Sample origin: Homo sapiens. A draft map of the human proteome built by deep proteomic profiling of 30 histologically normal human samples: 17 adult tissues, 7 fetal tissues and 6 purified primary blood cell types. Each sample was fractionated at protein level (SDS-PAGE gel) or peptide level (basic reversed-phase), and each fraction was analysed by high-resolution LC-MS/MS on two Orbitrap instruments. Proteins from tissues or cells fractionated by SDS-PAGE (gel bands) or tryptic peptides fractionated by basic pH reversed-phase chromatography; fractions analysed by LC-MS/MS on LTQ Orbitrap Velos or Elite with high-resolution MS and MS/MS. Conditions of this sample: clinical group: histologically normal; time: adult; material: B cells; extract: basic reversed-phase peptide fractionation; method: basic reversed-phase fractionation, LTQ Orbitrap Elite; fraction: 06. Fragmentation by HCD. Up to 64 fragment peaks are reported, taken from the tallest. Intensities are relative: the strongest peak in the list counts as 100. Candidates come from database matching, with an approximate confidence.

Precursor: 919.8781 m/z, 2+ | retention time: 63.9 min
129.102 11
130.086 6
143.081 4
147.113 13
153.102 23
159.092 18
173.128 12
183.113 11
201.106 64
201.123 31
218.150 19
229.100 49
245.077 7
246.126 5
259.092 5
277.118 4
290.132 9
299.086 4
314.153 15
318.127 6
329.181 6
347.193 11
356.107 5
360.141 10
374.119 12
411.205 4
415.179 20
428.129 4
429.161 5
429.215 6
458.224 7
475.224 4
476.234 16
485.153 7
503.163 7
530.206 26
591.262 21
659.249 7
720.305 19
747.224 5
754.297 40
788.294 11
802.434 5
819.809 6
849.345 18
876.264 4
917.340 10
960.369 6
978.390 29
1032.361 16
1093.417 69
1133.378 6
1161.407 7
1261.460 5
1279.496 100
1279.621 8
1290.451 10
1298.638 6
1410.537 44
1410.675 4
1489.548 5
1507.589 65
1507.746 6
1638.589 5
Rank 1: ISMPMWDEEEDEEAK - firm
PTMs: none
Calculated monoisotopic mass: 1837.7386 Da
Protein's organism: Homo sapiens
Measured neutral mass: 1837.742 Da
Peak annotations:
y1-18: 129.102
y1-17: 130.086
y1: 147.113
imm(W): 159.092
a2: 173.128
b2-18: 183.113
int MP-28: 201.106
b2: 201.123
y2: 218.150
int MP: 229.100
int DE: 245.077
int EE: 259.092
int MW-28: 290.132
b3-18: 314.153
int MW: 318.127
y3-18: 329.181
y3: 347.193
int DEE-18: 356.107
int MPM: 360.141
int DEE: 374.119
b4-18: 411.205
int PMW: 415.179
b4: 429.215
y4-18: 458.224
y4: 476.234
int DEEE: 503.163
int PMWD: 530.206
y5: 591.262
int PMWDE: 659.249
y6: 720.305
y12^2: 754.297
int PMWDEE: 788.294
y7: 849.345
y8: 978.390
y9: 1093.417
y10: 1279.496
y11: 1410.537
y12: 1507.589